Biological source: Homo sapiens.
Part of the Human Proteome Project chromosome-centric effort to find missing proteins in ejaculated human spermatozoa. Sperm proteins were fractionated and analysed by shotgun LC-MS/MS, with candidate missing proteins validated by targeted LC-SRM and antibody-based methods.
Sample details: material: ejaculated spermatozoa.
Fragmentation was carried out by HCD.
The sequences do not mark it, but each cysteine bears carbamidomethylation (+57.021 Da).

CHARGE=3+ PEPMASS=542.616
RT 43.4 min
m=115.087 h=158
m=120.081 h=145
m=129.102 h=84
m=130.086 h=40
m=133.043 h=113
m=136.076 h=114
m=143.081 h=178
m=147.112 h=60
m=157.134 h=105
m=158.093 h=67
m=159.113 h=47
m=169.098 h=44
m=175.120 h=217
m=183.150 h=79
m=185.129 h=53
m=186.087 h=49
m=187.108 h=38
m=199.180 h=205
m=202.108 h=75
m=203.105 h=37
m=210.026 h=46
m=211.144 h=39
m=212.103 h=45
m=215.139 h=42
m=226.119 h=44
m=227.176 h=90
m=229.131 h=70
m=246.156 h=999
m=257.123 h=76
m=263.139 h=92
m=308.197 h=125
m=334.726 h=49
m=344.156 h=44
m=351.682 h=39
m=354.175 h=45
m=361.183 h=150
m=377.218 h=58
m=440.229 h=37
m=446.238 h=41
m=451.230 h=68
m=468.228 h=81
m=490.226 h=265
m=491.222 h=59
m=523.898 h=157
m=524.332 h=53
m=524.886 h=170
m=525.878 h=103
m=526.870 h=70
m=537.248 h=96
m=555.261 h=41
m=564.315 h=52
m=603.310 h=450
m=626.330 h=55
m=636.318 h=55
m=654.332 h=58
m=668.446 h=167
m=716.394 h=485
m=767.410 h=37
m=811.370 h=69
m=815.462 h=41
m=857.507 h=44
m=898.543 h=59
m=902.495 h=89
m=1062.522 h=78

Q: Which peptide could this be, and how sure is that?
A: AANPPLCSVLLEDAR
Probability: 99%

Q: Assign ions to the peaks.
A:
* 115.087 = a(2)
* 133.043 = Imm-C(cam)
* 143.081 = b(2)
* 158.093 = y(1)-NH3
* 159.113 = internal-SV-CO
* 169.098 = internal-SV-H2O
* 175.120 = y(1)
* 183.150 = internal-PL-CO
* 186.087 = internal-AN
* 187.108 = internal-SV
* 199.180 = internal-LL-CO
* 211.144 = internal-PL
* 212.103 = internal-NP
* 227.176 = internal-LL
* 229.131 = a(3)
* 246.156 = y(2)
* 257.123 = b(3)
* 308.197 = internal-PPL
* 344.156 = y(3)-NH3
* 354.175 = b(4)
* 361.183 = y(3)
* 451.230 = b(5)
* 468.228 = internal-PPLC
* 490.226 = y(4)
* 555.261 = internal-PPLCS
* 564.315 = b(6)
* 603.310 = y(5)
* 654.332 = internal-PPLCSV
* 716.394 = y(6)
* 811.370 = b(8)
* 815.462 = y(7)
* 902.495 = y(8)
* 1062.522 = y(9)

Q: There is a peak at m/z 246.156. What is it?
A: m/z 246.156, ion y(2), the last 2 residues (AR), charge 1+.

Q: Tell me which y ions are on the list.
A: y1, y2, y3, y4, y5, y6, y7, y8 and y9.